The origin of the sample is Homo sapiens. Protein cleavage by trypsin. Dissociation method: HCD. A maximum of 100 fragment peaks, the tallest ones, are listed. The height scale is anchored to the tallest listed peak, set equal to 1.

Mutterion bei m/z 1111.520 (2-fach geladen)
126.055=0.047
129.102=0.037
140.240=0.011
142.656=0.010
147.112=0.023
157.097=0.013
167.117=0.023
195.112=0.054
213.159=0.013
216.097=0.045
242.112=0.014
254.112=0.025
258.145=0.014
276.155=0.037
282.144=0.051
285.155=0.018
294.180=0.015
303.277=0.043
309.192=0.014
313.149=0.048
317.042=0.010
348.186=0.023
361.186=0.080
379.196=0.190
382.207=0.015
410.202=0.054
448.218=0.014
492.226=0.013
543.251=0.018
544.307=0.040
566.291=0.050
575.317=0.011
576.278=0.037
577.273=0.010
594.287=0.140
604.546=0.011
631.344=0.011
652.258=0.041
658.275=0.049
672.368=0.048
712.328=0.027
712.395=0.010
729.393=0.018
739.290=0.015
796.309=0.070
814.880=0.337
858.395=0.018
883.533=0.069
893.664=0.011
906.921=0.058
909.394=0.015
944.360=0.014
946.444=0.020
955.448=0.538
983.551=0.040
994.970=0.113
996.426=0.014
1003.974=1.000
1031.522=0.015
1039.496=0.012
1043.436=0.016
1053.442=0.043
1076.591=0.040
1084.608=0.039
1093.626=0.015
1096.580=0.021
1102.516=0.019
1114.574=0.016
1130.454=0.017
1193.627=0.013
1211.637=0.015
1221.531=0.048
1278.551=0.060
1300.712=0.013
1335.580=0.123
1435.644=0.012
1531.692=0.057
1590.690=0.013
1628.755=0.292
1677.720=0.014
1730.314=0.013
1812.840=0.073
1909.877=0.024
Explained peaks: y1+ +K (147.112), y2+ +E (276.155), y4+ +SE (492.226), y5+ +C[Carbamidomethyl] (652.258), y6+ +S (739.290), y7+ +G (796.309), y8+ +L (909.394), y9+ +S (996.426), y10+ +G (1053.442), y12+ +PA (1221.531), y13+ +G (1278.551), y14+ +G (1335.580), y16+ +PV (1531.692), y17+ +P (1628.755), y17++ (814.880), y18++ +S (858.395), y19+ +P (1812.840), y19++ (906.921), y20+ +P (1909.877), y20++ (955.448), y21++ +P (1003.974), y22++ +A (1039.496), b3+ +SGA (216.097), b4+ +P (313.149), b5+ +P (410.202), b7+ +PS (594.287), y1-H2O+ (129.102), y2-H2O+ (258.145), y20-H2O++ (946.444), y21-H2O++ (994.970), b7-H2O+ (576.278), a4+ (285.155), a5+ (382.207), a7+ (566.291), parent-H2O++ (1102.516), int VG (157.097), int PP-CO (167.117), int PP (195.112), int PPS (282.144), int PPV (294.180), int PPPS (379.196), int PPSPPV (575.317)
Rank 1: SGAPPPSPPVGGPAGSLGSC[Carbamidomethyl]SEEK
Confidence: 99%
Modifications: carbamidomethylation on C20; Molecular formula: C93H148N26O35S; Theoretical neutral mass: 2221.0321 Da; Explained intensity: 80%; From protein: Autophagy-related protein 2 homolog A (ATG2A, Q2TAZ0); Location: 1321-1344; Order not shown by the fragments: S1-G2, P9-V10, P13-A14, S21-E22